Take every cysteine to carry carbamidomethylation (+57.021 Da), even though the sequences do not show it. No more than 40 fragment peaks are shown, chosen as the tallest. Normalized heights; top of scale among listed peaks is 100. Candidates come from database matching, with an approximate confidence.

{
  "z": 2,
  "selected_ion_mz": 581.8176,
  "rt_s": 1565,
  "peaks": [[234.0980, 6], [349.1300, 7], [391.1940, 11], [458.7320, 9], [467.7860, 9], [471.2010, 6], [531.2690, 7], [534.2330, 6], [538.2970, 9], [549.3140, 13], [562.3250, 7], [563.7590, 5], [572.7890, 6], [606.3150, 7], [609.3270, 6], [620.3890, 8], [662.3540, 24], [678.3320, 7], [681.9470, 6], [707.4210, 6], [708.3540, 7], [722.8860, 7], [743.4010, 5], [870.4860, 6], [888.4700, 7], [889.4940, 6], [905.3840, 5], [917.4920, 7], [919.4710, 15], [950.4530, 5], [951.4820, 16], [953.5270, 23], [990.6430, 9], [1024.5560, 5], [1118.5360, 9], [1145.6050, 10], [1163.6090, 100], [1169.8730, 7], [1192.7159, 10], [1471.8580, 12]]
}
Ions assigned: -
Assignment: no confident match
Precursor neutral mass: 1161.621 Da

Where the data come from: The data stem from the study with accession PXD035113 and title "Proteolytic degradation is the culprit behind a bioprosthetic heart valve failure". Sample origin: Homo sapiens. Enzyme: trypsin. These spectra were measured on maXis.